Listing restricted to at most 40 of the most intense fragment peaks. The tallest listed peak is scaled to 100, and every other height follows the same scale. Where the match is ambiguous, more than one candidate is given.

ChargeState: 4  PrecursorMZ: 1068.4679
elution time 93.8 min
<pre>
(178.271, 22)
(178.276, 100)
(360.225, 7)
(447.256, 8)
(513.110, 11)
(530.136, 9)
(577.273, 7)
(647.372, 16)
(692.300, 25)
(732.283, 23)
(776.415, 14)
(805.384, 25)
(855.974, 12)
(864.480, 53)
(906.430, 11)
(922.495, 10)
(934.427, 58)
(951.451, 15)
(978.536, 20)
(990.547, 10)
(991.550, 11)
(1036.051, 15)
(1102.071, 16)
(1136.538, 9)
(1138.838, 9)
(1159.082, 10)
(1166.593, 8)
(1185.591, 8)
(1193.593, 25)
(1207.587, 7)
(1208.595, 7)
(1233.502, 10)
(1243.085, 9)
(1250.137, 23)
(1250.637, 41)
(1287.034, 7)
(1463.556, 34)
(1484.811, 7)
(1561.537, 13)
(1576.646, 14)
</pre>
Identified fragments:
| m/z | ion |
|---|---|
| 360.225 | y3 |
| 447.256 | y4 |
| 577.273 | b4 |
| 647.372 | y6 |
| 692.300 | b5 |
| 732.283 | b12-H3PO4^2+ |
| 776.415 | y7 |
| 805.384 | b6 |
| 855.974 | y15-NH3^2+ |
| 864.480 | y15^2+ |
| 906.430 | a7 |
| 934.427 | b7 |
| 978.536 | y17^2+ |
| 990.547 | y9 |
| 991.550 | y9 M+1 |
| 1036.051 | y18^2+ |
| 1159.082 | y20^2+ |
| 1193.593 | y21-H3PO4^2+ |
| 1233.502 | b10-H3PO4 |
| 1250.137 | y22-H3PO4^2+ |
| 1250.637 | y22-H3PO4^2+ M+1 |
| 1463.556 | b12-H3PO4 |
| 1561.537 | b12 |
| 1576.646 | b13-H3PO4 |
ID: RQYEDLEN[+0.9840]S[+79.9663]DDDLLS[+79.9663]DMDIDPLREELTLESLSNVK
Match confidence: fairly high
Formula: C172H278N44O76P2S
From protein: DNA replication licensing factor MCM2 (MCM2, P29469)
Location: 156-190
Precursor neutral mass: 4269.842 Da
Order not shown by the fragments: R1-E4, N8-D12, L13-S15, D16-M17, I19-D20, P21-L26, T27-L28, S30-L31, N33-K35

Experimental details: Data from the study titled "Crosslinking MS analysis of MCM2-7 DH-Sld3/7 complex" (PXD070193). Species: Saccharomyces cerevisiae. Experimental condition: run type: fraction series; material: purified MCM2-7 double hexamer-Sld3/Sld7 protein complex; treatment: BS3 crosslinking; dose: 5 mM BS3; extract: tryptic peptides, size exclusion enriched crosslinked peptides; fraction: SEC fraction 5. Proteins were cut into peptides with trypsin. MS instrument: Orbitrap Fusion Lumos.